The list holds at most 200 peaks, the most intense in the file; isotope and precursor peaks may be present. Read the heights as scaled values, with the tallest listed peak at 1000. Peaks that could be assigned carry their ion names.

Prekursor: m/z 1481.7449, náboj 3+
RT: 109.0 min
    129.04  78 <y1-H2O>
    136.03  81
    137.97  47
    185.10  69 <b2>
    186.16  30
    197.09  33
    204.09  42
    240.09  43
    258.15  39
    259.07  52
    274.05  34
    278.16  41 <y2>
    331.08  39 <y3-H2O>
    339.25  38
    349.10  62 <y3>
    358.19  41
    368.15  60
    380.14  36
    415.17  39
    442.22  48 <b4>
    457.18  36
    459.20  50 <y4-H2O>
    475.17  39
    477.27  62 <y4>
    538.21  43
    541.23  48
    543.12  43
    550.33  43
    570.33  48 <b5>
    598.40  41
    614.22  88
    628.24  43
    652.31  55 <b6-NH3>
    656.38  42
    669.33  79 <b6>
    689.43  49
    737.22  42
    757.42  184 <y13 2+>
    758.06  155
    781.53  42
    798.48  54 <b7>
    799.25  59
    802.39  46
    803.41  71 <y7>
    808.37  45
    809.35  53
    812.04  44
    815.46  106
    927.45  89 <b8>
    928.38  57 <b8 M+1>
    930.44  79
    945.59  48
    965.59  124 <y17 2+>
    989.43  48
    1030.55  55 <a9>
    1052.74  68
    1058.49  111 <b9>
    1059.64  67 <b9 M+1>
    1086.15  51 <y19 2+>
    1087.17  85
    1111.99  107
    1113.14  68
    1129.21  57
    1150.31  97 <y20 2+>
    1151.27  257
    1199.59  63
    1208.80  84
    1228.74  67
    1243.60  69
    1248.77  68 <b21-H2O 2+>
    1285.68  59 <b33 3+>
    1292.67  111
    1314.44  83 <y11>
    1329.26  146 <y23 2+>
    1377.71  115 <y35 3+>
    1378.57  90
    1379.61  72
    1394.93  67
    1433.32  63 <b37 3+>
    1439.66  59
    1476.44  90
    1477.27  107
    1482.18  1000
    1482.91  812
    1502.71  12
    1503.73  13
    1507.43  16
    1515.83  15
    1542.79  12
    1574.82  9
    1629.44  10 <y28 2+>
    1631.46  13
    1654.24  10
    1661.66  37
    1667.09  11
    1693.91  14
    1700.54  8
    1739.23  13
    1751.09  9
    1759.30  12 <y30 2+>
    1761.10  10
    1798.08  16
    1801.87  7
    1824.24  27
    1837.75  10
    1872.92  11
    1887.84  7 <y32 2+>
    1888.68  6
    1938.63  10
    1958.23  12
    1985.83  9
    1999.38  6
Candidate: ALEQQVEEMKTQLEELEDELQATEDAKLRLEVNLQAMK
How sure: very strong
Formula: C188H316N50O69S2
Bonds covered: 21 of 37
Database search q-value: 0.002
Protein: Myosin-9 (Myh9, Q8VDD5)
Precursor neutral mass: 4442.213 Da
Order not shown by the fragments: A1-L2, T11-E15, L16-D18, L20-Q21, A22-D25, A26-K27, L28-E31, V32-N33

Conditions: The biological source of the sample is Mus musculus. Experimental condition: strain: TX1072 female embryonic stem cell line or derived clone; material: embryonic stem cell nuclear extract; extract: anti-FLAG immunoprecipitation, on-bead digest. Proteins were digested with trypsin. Data were collected with HCD fragmentation on Orbitrap Fusion. Fragment m/z values are accurate only to about 0.5.